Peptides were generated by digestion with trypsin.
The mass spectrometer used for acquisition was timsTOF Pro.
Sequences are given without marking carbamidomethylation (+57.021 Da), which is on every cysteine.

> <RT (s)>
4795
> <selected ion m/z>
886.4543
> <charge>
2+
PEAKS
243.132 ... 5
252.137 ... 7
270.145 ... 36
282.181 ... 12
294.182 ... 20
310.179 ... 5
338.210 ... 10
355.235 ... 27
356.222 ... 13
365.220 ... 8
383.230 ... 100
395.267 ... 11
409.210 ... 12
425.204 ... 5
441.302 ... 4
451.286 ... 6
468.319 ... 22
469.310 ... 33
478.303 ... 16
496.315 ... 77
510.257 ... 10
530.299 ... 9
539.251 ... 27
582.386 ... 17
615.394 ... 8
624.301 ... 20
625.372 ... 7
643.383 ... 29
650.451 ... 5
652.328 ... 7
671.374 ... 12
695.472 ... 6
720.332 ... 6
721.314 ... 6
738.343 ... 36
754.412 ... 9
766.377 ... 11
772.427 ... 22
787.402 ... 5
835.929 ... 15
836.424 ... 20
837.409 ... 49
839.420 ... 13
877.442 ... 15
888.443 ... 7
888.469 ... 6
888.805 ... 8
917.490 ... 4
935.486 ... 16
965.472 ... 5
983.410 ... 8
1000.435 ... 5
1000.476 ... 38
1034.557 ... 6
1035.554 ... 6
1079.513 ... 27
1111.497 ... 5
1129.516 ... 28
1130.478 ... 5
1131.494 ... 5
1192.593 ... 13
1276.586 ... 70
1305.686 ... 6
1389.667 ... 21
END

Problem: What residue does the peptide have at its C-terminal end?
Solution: Lysine [K].

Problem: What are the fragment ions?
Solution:
m/z 383.23: b4
m/z 496.32: b5
m/z 1276.59: y10
m/z 837.41: y7
m/z 1000.48: y8
m/z 270.15: b3
m/z 738.34: y6
m/z 643.38: b6
m/z 1129.52: y9
m/z 355.24: a4
m/z 539.25: internal FEYV
m/z 772.43: b7
m/z 468.32: a5
m/z 1389.67: y11
m/z 836.42: y14 2+ 13C
m/z 624.30: y5
m/z 294.18: y2
m/z 478.30: b5-H2O
m/z 935.49: b8
m/z 835.93: y14 2+
m/z 877.44: precursor-H2O 2+
m/z 282.18: internal PAL
m/z 671.37: internal PALIFE
m/z 409.21: y3
m/z 395.27: internal PALI
m/z 510.26: y4
m/z 754.41: b7-H2O
m/z 365.22: b4-H2O
m/z 252.14: b3-H2O
m/z 625.37: b6-H2O
m/z 1035.55: b9 13C
m/z 721.31: y6-NH3
m/z 1034.56: b9
m/z 720.33: y6-H2O
m/z 787.40: y13 2+
m/z 1111.50: y9-H2O

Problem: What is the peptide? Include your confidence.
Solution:
* TPALIFEYVNNTDFK (confidence 99%)